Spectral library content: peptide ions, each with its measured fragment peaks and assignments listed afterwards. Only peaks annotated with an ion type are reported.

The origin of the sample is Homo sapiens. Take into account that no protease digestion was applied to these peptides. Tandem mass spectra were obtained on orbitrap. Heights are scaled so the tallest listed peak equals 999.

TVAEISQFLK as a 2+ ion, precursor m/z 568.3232
86.10 [129] <imm(L/I)>
101.07 [62] <imm(Q)>
120.08 [22] <imm(F)>
147.11 [28] <y1+>
173.09 [39] <int(AE-CO)>
173.13 [999] <a2+>
201.09 [54] <int(AE)>
201.12 [310] <b2+>
216.10 [28] <int(SQ)>
260.20 [14] <y2+>
272.16 [50] <b3+>
363.17 [33] <int(SQF)>
401.20 [32] <b4+>
407.27 [73] <y3+>
476.25 [12] <int(ISQF)>
518.30 [17] <y4-NH3+>
535.32 [21] <y4+>
622.36 [164] <y5+>
735.44 [165] <y6+>
864.48 [118] <y7+>
935.52 [626] <y8+>
Match confidence: very strong

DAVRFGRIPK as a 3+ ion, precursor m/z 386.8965
84.08 [369] <imm(K-NH3)>
86.10 [231] <imm(L/I)>
88.04 [204] <a1+>
112.09 [24] <imm(R-NH3)>
120.08 [167] <imm(F)>
129.10 [236] <y1-H2O+>
130.09 [65] <y1-NH3+>
147.11 [79] <y1+>
159.08 [379] <a2+>
187.07 [104] <b2+>
226.15 [55] <y2-H2O+>
244.17 [78] <y2+>
393.21 [27] <b7-NH3++>
428.76 [165] <y7-NH3++>
478.30 [298] <y8-NH3++>
506.79 [65] <b9++>
717.44 [28] <y6+>
802.43 [758] <b7+>
873.55 [151] <y7+>
972.61 [999] <y8+>
1043.65 [899] <y9+>
Match confidence: very strong

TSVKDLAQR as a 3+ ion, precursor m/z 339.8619
72.08 [273] <imm(V)>
74.06 [824] <a1+>
84.05 [244] <imm(Q-NH3)>
84.08 [298] <imm(K-NH3)>
86.10 [363] <imm(L/I)>
101.07 [44] <imm(Q)>
112.09 [40] <imm(R-NH3)>
159.11 [382] <int(SV-CO)>
161.09 [239] <a2+>
169.10 [60] <int(SV-H2O)>
175.12 [264] <y1+>
187.11 [61] <int(SV)>
189.09 [122] <b2+>
228.17 [39] <int(VK)>
244.13 [35] <int(KD)>
286.15 [78] <y2-NH3+>
303.18 [281] <y2+>
343.20 [43] <int(VKD)>
374.21 [343] <y3+>
415.25 [89] <y7++>
430.23 [54] <int(SVKD)>
487.30 [348] <y4+>
531.28 [56] <b5+>
602.33 [898] <y5+>
713.39 [242] <y6-NH3+>
730.42 [999] <y6+>
916.52 [313] <y8+>
Match confidence: very strong

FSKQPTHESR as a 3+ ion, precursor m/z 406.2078
84.08 [70] <imm(K-NH3)>
101.07 [28] <imm(Q)>
110.07 [88] <imm(H)>
120.08 [999] <imm(F)>
175.12 [49] <y1+>
198.12 [23] <int(SK-H2O)>
207.11 [141] <a2+>
216.13 [126] <int(SK)>
235.11 [34] <b2+>
257.16 [18] <int(KQ)>
262.15 [114] <y2+>
315.15 [11] <y5++>
326.18 [38] <int(SKQ-H2O)>
344.19 [99] <int(SKQ)>
357.19 [37] <y9+++>
391.19 [100] <y3+>
418.71 [139] <y7-H2O++>
419.20 [228] <y7-NH3++>
473.25 [10] <b4-H2O+>
483.24 [11] <y8-NH3++>
526.27 [26] <y9-H2O++>
528.25 [221] <y4+>
629.31 [64] <y5+>
708.34 [48] <y6-H2O+>
709.33 [28] <y6-NH3+>
726.35 [766] <y6+>
837.39 [57] <y7-NH3+>
854.41 [111] <y7+>
1069.54 [169] <y9+>
1216.62 [310] <parent+>
Match confidence: very strong